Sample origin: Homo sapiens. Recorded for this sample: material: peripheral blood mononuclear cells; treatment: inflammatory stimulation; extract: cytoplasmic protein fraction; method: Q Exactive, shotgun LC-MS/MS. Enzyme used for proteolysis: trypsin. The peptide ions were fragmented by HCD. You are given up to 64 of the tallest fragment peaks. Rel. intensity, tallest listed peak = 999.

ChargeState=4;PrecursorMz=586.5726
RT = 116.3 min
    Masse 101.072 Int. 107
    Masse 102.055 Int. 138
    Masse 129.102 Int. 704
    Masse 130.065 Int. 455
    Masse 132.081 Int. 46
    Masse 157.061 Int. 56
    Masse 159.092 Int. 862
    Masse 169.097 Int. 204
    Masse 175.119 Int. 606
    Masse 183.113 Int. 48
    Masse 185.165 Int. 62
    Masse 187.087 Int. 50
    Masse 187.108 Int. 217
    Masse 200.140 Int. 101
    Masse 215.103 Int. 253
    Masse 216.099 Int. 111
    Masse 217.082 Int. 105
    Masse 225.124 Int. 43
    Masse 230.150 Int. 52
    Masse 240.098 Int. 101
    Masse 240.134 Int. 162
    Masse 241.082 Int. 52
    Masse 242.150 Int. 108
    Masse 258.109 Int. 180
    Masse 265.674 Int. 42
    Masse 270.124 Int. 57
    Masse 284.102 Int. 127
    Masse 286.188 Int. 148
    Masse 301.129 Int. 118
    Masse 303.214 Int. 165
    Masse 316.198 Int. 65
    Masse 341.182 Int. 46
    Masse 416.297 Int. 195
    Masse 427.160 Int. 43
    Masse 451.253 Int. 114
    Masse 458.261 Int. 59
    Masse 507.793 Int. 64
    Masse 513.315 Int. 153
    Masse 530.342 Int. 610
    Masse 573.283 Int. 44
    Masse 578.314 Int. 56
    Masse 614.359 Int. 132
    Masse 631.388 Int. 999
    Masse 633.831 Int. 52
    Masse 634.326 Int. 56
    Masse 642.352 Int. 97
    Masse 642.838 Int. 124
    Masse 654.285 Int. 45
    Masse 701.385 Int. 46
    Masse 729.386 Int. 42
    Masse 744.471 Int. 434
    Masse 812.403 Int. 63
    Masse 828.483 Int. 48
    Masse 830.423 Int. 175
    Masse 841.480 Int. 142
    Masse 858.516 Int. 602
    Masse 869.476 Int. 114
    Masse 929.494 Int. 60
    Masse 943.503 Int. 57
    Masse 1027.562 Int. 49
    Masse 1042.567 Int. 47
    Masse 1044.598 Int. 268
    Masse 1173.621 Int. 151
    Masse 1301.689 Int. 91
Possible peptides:
1) VDEKTKEVIQEWNLTNIKR [very strong, 99%]
Modified residues: none
Elemental formula: C103H171N29O33
Calculated monoisotopic mass: 2342.2594 Da
Precursor error: +0.8 ppm
Bonds covered: 15 of 18
Organism: Homo sapiens
Neutral mass: 2342.261 Da
Order not shown by the fragments: V1-D2, E3-T5
Peak labels: {"175.119": "y1", "303.214": "y2", "416.297": "y3", "530.342": "y4", "265.674": "y4++", "631.388": "y5", "316.198": "y5++", "744.471": "y6", "858.516": "y7", "1044.598": "y8", "1173.621": "y9", "1301.689": "y10", "215.103": "b2", "573.283": "b5", "701.385": "b6", "830.423": "b7", "929.494": "b8", "1042.567": "b9", "286.188": "y2-NH3", "200.140": "y3-NH3++", "513.315": "y4-NH3", "614.359": "y5-NH3", "841.480": "y7-NH3", "1027.562": "y8-NH3", "578.314": "y9-H2O++", "642.352": "y10-H2O++", "642.838": "y10-NH3++", "812.403": "b7-H2O", "187.108": "a2", "216.099": "internal-TN", "230.150": "internal-KT", "240.098": "internal-QE-H2O", "242.150": "internal-IQ", "258.109": "internal-QE", "301.129": "internal-WN", "458.261": "internal-TKEV", "101.072": "Q immonium", "102.055": "E immonium", "159.092": "W immonium"}